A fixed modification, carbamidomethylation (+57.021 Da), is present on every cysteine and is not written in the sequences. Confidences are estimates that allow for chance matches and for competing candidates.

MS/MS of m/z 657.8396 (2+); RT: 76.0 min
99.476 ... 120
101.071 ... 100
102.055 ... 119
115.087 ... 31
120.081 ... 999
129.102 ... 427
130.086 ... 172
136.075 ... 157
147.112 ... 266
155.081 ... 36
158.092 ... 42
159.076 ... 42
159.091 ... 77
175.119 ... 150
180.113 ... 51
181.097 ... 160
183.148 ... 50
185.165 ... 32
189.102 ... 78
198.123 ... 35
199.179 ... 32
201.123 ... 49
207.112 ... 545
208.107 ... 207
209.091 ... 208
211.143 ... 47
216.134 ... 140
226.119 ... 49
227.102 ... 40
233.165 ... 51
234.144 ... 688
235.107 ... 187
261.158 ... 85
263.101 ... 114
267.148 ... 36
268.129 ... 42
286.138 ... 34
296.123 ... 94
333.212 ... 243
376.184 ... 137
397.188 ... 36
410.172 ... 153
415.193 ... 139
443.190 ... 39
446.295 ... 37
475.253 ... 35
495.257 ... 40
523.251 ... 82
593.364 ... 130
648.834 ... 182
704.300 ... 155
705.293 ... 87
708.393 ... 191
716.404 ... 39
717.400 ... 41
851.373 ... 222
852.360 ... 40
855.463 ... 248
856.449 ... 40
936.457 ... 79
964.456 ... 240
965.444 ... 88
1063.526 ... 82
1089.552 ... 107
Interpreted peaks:
y1 +K	147.112
y2 +S	234.144
y3 +V	333.212
y4 +L	446.295
y5 +F	593.364
y6 +D	708.393
y7 +F	855.463
y9 +SF	1089.552
b2 +QP	226.119
y1-H2O	129.102
y1-NH3	130.086
y2-H2O	216.134
b2-H2O	208.107
b2-NH3	209.091
b3-NH3	296.123
b4-NH3	443.190
b6-H2O	704.300
b6-NH3	705.293
b7-H2O	851.373
b7-NH3	852.360
b8-H2O	964.456
b8-NH3	965.444
b9-H2O	1063.526
a1	101.071
a2	198.123
p-H2O 2+	648.834
int(SF-CO)	207.112
int(FL-CO)	233.165
int(SF)	235.107
int(FL)	261.158
int(FD)	263.101
int(DFL)	376.184
int(FFD)	410.172
int(DFLV)	475.253
int(FDFL)	523.251
immonium F	120.081
Possible sequences: {"QPSFFDFLVSK": 0.99}
Modified residues: none
Formula: C64H91N13O17
Calculated mass: 1313.6656 Da
Precursor error: -0.7 ppm
Taxon: Phaeodactylum tricornutum
Precursor neutral mass: 1313.665 Da
Order not fixed by the main ion series: Q1-P2, S3-F4

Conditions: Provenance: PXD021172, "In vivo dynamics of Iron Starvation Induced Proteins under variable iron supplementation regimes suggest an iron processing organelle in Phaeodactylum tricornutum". The sample was obtained from Phaeodactylum tricornutum. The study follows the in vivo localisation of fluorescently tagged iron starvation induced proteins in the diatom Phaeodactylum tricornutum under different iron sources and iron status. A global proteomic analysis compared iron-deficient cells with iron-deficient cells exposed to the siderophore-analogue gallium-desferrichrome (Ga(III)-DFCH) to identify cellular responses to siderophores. Conditions of this sample: material: cells. Enzyme: trypsin. Source instrument: Q Exactive Plus.